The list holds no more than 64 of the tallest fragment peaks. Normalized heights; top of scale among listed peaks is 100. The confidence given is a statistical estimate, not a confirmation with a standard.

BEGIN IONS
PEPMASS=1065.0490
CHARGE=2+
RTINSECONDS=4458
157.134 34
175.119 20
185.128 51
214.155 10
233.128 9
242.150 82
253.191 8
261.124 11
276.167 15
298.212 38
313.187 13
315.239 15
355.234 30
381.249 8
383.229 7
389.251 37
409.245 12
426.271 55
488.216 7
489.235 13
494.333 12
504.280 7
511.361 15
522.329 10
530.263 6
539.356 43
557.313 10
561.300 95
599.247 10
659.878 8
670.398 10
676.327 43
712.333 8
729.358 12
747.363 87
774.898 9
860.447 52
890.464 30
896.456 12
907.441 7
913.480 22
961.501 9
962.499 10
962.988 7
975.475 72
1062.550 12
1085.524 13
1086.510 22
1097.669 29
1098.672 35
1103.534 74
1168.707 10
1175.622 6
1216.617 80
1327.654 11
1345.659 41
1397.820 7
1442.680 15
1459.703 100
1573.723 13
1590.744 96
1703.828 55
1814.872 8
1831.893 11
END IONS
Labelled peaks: 175.12 (y1+ +R) | 276.17 (y2+ +T) | 389.25 (y3+ +L) | 504.28 (y4+ +D) | 561.30 (y5+ +G) | 676.33 (y6+ +D) | 747.36 (y7+ +A) | 860.45 (y8+ +I) | 975.48 (y9+ +D) | 1103.53 (y10+ +Q) | 1216.62 (y11+ +L) | 1345.66 (y12+ +E) | 1459.70 (y13+ +N) | 1590.74 (y14+ +M) | 1703.83 (y15+ +L) | 1831.89 (y16+ +Q) | 185.13 (b2+ +AI) | 298.21 (b3+ +L) | 426.27 (b4+ +Q) | 539.36 (b5+ +L) | 670.40 (b6+ +M) | 913.48 (b8+ +NE) | 729.36 (y7-H2O+) | 1085.52 (y10-H2O+) | 1086.51 (y10-NH3+) | 1327.65 (y12-H2O+) | 1442.68 (y13-NH3+) | 1573.72 (y14-NH3+) | 1814.87 (y16-NH3+) | 907.44 (y16-H2O++) | 409.25 (b4-NH3+) | 522.33 (b5-NH3+) | 896.46 (b8-NH3+) | 157.13 (a2+) | 511.36 (a5+) | 214.16 (int LQ-CO) | 242.15 (int LQ) | 355.23 (int ILQ) | 488.22 (int LMNE)
ID: AILQLMNELQDIADGDLTR
Probability correct: 99%
Also possible: nothing close
Molecular formula: C90H153N25O32S; Theoretical neutral mass: 2128.0834 Da; Bond coverage: 17 of 18; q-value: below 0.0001; Protein: Methyl-accepting chemotaxis protein (pilJ, Q0KDN4); Position in protein: 413-431; Observed mass: 2128.083 Da; Stretches of unproven order: A1-I2

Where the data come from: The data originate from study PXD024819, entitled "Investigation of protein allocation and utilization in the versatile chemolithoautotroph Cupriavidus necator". Species: Cupriavidus necator H16. Sample details: strain: H16 (DSM 428); genome: GCA_000009285.2; material: whole cells; setting: chemostat steady state; medium: minimal medium, ammonium limitation (fructose carbon source); dilution rate: 0.25 per hour. Enzymatic digestion was performed using trypsin. Run on Q Exactive HF, fragmented with HCD.